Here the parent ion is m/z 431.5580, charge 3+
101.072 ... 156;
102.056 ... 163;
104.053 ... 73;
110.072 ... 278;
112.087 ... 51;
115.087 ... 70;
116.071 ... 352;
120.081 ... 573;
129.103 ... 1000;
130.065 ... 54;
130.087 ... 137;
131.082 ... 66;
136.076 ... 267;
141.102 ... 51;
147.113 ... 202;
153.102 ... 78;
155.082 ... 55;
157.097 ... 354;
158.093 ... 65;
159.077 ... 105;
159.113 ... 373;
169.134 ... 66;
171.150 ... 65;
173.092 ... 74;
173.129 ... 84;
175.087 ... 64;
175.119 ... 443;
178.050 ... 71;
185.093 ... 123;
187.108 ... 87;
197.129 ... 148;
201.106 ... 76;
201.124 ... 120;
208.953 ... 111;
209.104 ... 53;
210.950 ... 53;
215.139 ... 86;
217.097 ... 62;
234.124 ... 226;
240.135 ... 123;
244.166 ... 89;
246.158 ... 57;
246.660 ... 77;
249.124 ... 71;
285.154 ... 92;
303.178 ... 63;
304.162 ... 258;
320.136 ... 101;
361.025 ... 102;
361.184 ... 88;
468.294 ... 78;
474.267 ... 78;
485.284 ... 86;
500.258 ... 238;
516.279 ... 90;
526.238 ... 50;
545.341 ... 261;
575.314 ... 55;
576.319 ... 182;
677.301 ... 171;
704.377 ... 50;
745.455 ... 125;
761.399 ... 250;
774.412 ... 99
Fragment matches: 102.06: imm(E) | 112.09: imm(R-NH3) | 120.08: imm(F) | 158.09: y_1-NH3 | 175.12: y_1 | 234.12: a_2 | 304.16: y_2 | 516.28: y_8^2 | 545.34: y_4 | 774.41: y_6
Candidates, best first: {"NFEKNDIKER": "firm"}
Mods: none; Theoretical neutral mass: 1291.6521 Da; Bonds covered: 5 of 9; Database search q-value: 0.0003; Measured neutral mass: 1291.652 Da; Order taken from the database: N1-F2, E3-K4, N5-D6, I7-K8

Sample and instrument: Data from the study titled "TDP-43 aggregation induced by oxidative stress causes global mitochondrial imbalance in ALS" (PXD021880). Species of origin: Mus musculus. Digestion of the proteins employed trypsin. The experiment used Q Exactive HF as its mass spectrometer. The peak lists were processed by MaxQuant, which moves fragments of known charge to their 1+ m/z.